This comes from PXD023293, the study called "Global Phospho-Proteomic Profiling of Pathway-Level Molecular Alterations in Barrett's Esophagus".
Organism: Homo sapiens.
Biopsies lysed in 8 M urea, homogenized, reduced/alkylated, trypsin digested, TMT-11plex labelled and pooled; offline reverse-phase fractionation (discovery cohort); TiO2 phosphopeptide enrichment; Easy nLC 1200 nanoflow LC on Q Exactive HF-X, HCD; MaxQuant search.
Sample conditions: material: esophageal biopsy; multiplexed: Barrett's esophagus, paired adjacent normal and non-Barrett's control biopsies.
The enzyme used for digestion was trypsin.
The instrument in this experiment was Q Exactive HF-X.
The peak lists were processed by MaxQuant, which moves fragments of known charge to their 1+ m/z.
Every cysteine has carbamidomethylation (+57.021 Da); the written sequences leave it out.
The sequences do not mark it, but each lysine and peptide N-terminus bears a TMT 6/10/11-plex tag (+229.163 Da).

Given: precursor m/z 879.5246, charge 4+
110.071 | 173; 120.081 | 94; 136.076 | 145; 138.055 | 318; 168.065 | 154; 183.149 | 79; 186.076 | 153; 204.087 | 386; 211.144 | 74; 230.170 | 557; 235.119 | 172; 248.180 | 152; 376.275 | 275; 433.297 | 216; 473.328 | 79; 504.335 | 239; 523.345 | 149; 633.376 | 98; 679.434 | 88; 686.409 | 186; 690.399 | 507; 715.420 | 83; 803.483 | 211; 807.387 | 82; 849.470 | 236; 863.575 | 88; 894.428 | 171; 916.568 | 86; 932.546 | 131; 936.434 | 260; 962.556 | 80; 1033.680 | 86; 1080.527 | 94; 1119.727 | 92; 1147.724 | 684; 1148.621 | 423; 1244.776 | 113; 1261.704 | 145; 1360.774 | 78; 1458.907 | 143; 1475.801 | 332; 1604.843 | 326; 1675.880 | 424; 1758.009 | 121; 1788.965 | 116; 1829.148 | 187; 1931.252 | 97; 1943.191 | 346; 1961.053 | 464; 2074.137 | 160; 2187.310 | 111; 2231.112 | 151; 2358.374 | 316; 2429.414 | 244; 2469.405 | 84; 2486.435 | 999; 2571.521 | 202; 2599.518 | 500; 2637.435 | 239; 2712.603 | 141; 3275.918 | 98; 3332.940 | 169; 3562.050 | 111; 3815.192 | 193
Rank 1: GKELSGLGSALKNPFGNAGLLLGEAGK (0.99)
PTMs: only the fixed ones
Molecular formula: C147[13C]16H272N36[15N]4O44
Calculated monoisotopic mass: 3514.0694 Da
Precursor mass error: -0.0 ppm
Bond coverage: 14 of 26
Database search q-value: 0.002
From protein: Very long-chain specific acyl-CoA dehydrogenase, mitochondrial (ACADVL, P49748)
Location: 481-507
Species: Homo sapiens
Order not shown by the fragments: G1-E3, L4-K12, P14-F15, G16-N17
Matched peaks: 120.081 = immonium F, 230.170 = whole tag, 376.275 = y1, 433.297 = y2, 504.335 = y3, 633.376 = y4, 686.409 = y24(4+), 690.399 = y5, 803.483 = y6, 916.568 = y7, 1829.148 = b12, 1943.191 = b13, 2187.310 = b15, 2358.374 = b17, 2429.414 = b18, 2469.405 = b19-17, 2486.435 = b19, 2571.521 = a20, 2599.518 = b20, 2712.603 = b21